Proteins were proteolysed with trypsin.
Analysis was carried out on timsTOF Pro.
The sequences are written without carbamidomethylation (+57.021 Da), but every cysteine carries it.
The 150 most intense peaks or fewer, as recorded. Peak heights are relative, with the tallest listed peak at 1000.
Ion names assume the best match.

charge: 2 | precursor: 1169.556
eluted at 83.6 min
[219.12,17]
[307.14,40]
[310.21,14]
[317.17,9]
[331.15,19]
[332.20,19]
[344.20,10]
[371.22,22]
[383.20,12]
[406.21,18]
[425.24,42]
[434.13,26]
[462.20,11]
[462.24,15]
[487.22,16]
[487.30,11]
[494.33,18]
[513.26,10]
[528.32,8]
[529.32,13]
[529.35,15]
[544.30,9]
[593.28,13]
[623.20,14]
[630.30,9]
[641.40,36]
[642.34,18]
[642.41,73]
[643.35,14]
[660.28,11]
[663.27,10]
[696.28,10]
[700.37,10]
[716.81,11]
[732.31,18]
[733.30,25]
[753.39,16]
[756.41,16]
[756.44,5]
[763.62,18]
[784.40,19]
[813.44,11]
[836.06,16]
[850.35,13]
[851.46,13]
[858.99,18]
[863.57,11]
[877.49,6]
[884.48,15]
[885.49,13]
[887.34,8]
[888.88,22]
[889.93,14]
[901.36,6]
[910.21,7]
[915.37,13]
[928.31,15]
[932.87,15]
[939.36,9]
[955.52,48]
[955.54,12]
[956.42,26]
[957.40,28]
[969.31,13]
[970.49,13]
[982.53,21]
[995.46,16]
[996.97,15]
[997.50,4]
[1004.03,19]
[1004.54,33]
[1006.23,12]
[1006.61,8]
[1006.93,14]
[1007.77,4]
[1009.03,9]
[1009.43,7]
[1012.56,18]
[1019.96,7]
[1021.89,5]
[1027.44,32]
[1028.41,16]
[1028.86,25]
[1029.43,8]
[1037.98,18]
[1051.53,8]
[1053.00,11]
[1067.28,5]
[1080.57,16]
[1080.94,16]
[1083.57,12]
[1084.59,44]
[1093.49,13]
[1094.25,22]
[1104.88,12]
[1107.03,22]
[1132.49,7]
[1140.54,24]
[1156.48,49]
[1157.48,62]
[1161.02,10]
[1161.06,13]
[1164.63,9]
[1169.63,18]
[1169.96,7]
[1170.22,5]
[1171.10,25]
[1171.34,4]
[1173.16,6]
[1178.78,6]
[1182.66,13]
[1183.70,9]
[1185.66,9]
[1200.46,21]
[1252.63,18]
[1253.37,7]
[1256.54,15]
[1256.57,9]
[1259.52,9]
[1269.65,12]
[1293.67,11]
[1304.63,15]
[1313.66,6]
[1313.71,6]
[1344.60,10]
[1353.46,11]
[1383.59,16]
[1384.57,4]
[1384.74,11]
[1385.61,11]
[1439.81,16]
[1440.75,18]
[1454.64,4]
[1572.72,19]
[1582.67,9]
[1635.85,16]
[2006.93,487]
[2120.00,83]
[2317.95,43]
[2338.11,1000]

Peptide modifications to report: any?
None to report.

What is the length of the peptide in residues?
21 residues long.

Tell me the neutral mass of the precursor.
Evaluating 2 × (m/z − 1.00728) gives 2337.097 Da.

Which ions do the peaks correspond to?
b2 (219.12), y2 (307.14), int IPV (310.21), b3 (332.20), y3 (406.21), int PVLD (425.24), b5 (528.32), b6 (641.40), b7 (756.41), b8 (884.48), b8 M+1 (885.49), y8-NH3 (939.36), b9 (955.52), y18-NH3^2 (995.46), y9-H2O (1009.43), y9 (1027.44), b10 (1083.57), y10 (1156.48), y10 M+1 (1157.48), precursor-NH3^2 (1161.06), b11-H2O (1164.63), b11 (1182.66), b12-H2O (1293.67), y12 (1383.59), y13 (1454.64), y14 (1582.67), y18 (2006.93), y19 (2120.00), precursor (2338.11)

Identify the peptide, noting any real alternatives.
AFIPVLDQAQVEAGGFCEVCK
Probability correct: 90%

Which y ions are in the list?
y2, y3, y9, y10, y12, y13, y14, y18 and y19.